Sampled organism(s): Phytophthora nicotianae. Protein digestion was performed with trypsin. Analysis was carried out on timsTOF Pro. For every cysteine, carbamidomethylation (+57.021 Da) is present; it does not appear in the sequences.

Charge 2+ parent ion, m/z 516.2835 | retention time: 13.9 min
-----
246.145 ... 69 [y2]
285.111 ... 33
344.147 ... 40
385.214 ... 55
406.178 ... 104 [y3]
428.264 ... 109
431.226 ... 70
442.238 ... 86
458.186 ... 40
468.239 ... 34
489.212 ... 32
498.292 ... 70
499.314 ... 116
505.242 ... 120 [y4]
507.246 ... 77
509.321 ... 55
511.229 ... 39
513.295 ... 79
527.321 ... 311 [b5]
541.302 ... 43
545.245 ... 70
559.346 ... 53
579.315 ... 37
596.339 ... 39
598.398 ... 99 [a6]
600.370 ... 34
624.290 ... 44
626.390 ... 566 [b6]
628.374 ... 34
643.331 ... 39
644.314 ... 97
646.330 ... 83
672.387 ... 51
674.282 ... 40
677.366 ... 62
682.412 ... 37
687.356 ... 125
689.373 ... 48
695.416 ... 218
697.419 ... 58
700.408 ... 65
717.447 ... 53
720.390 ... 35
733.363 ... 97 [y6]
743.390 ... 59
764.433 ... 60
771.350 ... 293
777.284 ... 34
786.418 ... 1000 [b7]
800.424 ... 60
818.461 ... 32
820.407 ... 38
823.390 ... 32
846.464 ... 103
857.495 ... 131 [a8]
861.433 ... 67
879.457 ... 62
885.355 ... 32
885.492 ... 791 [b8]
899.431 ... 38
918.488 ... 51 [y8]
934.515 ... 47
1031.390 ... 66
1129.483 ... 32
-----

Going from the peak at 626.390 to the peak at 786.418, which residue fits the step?
For a gap of 160.028, the match is cysteine (C) with carbamidomethylation, with residue mass 160.031.

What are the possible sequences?
LKGEVVCVQ (prob. 0.99)

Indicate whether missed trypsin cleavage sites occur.
1 (after K2).